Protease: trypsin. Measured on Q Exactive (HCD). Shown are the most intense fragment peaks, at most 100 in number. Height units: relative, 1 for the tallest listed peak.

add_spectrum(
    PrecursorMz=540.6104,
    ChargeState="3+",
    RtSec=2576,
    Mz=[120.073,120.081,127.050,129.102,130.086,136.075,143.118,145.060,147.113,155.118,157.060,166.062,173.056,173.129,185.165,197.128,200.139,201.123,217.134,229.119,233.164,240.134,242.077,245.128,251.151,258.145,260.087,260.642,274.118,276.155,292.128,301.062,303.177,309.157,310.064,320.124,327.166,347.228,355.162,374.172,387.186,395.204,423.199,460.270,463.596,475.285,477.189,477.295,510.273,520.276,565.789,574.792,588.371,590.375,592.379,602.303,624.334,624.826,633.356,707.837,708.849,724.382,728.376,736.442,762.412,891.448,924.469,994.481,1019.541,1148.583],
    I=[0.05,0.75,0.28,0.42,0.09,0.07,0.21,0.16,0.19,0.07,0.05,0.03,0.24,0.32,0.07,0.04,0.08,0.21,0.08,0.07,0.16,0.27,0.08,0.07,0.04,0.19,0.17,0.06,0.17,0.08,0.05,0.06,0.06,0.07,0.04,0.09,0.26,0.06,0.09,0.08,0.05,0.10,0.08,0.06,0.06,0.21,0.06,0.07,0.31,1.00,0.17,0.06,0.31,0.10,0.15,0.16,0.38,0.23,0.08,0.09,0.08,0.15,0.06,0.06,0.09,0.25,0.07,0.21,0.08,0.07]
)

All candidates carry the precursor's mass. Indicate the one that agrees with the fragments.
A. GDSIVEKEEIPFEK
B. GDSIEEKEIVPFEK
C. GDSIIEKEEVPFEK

A, GDSIVEKEEIPFEK. Matched b and y fragment ions: 14 for A, 8 for B and 8 for C.

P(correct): 0.99
Annotation: 520.276 y4, 120.081 immonium F, 129.102 y1-H2O, 624.334 y10^2+, 173.129 SI-CO internal, 510.273 y8^2+, 891.448 y7, 173.056 b2, 201.123 SI internal, 147.113 y1, 258.145 y2-H2O, 565.789 y9-H2O^2+, 260.087 b3, 145.060 a2, 724.382 y12^2+, 130.086 y1-NH3, 355.162 b4-H2O, 276.155 y2, 374.172 PFE internal, 242.077 b3-H2O, 217.134 PF-CO internal, 1019.541 y8, 633.356 y5, 245.128 PF internal, 229.119 VE internal, 1148.583 y9, 574.792 y9^2+, 260.642 y4^2+, 387.186 EKE internal